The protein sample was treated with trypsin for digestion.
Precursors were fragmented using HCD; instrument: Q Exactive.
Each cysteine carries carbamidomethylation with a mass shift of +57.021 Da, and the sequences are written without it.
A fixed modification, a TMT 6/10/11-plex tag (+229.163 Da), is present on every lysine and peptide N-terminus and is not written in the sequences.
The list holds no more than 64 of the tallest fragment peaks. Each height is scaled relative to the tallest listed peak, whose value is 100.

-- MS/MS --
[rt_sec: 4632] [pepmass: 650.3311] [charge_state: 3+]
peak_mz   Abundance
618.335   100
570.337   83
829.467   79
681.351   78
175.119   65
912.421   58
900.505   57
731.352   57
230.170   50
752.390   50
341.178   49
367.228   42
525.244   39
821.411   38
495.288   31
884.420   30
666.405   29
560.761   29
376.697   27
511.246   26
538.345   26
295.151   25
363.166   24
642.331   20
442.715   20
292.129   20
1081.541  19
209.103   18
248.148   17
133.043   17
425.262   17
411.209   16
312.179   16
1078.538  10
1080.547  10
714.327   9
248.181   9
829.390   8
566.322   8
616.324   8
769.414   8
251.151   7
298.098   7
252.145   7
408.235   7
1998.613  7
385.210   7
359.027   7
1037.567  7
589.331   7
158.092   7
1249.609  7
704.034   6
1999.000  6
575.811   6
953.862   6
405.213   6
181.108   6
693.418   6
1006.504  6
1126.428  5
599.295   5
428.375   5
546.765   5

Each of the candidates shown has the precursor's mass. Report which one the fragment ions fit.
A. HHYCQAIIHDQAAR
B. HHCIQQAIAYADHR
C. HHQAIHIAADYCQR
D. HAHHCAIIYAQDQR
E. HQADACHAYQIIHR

E, HQADACHAYQIIHR. b and y ions matched to peaks: 2 for A, 3 for B, 2 for C, 2 for D and 20 for E.

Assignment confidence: 99%
Matched peaks:
immonium C(cam) 133.043
y1-NH3 158.092
y1 175.119
internal-HA-CO 181.108
internal-HA 209.103
intact tag 230.170
b2 2+ 248.148
internal-IH 251.151
internal-YQ 292.129
y2-NH3 295.151
internal-CH 298.098
y2 312.179
b4 2+ 341.178
internal-AYQ 363.166
b1 367.228
b5 2+ 376.697
internal-YQI 405.213
y3-NH3 408.235
y3 425.262
b2 495.288
b7 2+ 525.244
y4 538.345
b8 2+ 560.761
b3 566.322
y9 2+ 599.295
y5 666.405
b4 681.351
b5 752.390
y6 829.467
a6 884.420
y7 900.505
b6 912.421
y8 1037.567